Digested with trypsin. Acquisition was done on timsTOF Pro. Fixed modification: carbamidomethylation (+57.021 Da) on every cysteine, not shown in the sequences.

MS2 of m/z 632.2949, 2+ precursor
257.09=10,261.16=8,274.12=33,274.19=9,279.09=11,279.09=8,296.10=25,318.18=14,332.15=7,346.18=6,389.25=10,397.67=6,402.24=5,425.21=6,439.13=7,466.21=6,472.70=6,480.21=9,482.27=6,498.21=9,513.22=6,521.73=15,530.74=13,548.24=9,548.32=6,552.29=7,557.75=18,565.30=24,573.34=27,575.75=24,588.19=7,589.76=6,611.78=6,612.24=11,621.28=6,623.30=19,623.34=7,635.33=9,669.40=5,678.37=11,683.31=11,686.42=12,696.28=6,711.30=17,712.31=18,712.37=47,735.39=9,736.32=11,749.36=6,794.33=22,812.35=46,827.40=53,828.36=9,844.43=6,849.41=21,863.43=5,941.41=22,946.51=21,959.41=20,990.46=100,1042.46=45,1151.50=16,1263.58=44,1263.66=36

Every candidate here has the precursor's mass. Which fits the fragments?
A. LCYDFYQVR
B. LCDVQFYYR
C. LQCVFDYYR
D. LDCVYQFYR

A; LCYDFYQVR.

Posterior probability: 0.99
Marked peaks: {"b(2)": 274.12, "y(2)": 274.19, "y(3)": 402.24, "y(4)": 565.30, "y(8)++": 575.75, "y(5)": 712.37, "y(6)": 827.40, "y(7)": 990.46, "prec": 1263.58}